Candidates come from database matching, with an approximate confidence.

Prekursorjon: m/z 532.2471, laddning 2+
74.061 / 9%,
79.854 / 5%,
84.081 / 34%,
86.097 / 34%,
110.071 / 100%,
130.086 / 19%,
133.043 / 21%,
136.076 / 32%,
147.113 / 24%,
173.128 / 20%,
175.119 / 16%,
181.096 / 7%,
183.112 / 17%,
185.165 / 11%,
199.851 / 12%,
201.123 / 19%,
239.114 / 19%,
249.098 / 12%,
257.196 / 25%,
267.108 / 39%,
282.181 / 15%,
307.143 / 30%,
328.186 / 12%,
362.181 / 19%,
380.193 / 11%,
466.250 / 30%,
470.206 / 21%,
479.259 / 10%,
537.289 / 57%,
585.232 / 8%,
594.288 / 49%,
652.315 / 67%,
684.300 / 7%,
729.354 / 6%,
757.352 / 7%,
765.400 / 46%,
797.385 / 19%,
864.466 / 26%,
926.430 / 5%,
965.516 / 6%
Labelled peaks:
147.113 → y1 +K
307.143 → y2 +C[+57.0215]
470.206 → y3 +Y
585.232 → y4 +D
684.300 → y5 +V
797.385 → y6 +L
926.430 → y7 +E
267.108 → b2 +HE
380.193 → b3 +L
479.259 → b4 +V
594.288 → b5 +D
757.352 → b6 +Y
130.086 → y1-NH3
249.098 → b2-H2O
362.181 → b3-H2O
239.114 → a2
729.354 → a6
328.186 → int LVD
84.081 → Imm-K-NH3
86.097 → Imm-L/I
110.071 → Imm-H
133.043 → Imm-C(cam)
136.076 → Imm-Y
Interpretation: HELVDYC[+57.0215]K (prob. 99%)
PTMs: carbamidomethylation on C7; Chemical formula: C46H70N12O15S; Calculated monoisotopic mass: 1062.4804 Da; Precursor error: -0.7 ppm; Cleavages seen: 7 of 7; Order taken from the database: none
Looks chimeric with: VTVIDAPGHR [z=2] - y1 175.119, b2 201.123, y4 466.250, y5 537.289, y6 652.315, y7 765.400, y8 864.466, y9 965.516

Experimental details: Sample organism: Schistosoma mansoni. Reanalysis of shotgun proteomics data from dissected esophageal fragments of adult Schistosoma mansoni worms, aimed at characterising esophageal gland proteins (such as MEG proteins) as potential vaccine antigens. The original design compared esophageal fragments with the posterior male body as a reference proteome. Dissected worm fragments were sonicated, denatured with RapiGest, reduced, alkylated and trypsin-digested; 700 ng of peptides per run were separated over a 90 min gradient on a Q Exactive HF in positive mode with Top16 DDA. Experimental condition: material: esophageal fragment of adult worm; time: adult, 45 days after mouse infection. The peptides come from proteins digested with trypsin. The spectra were recorded on Q Exactive HF.